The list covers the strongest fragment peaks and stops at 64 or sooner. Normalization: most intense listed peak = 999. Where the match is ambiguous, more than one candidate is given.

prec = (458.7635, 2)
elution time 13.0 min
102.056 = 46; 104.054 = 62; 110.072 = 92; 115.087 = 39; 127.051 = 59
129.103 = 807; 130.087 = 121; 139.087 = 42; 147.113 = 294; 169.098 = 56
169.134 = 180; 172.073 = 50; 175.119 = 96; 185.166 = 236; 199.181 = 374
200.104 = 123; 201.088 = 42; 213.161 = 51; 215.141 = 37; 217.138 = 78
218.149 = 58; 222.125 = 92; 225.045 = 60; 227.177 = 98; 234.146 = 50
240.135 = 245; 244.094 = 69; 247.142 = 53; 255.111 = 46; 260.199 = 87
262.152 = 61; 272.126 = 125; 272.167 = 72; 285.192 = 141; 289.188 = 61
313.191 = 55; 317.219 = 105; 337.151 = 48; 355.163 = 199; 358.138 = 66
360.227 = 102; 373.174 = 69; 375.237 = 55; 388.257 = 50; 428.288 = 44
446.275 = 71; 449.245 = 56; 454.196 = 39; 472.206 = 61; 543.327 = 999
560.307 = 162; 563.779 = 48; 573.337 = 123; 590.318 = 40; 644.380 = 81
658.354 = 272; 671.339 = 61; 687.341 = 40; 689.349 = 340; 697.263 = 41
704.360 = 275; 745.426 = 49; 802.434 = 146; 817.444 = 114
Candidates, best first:
1. VLNENLSK | 0.90
Source protein: Protein TOM71 (TOM71, P38825)
Location: 247-254
Precursor neutral mass: 915.512 Da
Residues whose order the peaks leave open: E4-L6
Peaks accounted for:
  102.056 imm(E)
  129.103 y1-H2O+
  130.087 y1-NH3+
  147.113 y1+
  185.166 a2+
  213.161 b2+
  234.146 y2+
  590.318 y5+
  704.360 y6+
  817.444 y7+

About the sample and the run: Material from Saccharomyces cerevisiae was analysed. Percoll-gradient purified mitochondria from YPGlyA-grown cells, guanidine lysis, acetone precipitation, tryptic digestion; Evosep One with Orbitrap Exploris 480, DDA positive mode; searches include phosphoadenosine (HKSTY) and phosphorylation variable modifications. Proteins were proteolysed with trypsin. Frag. method: HCD.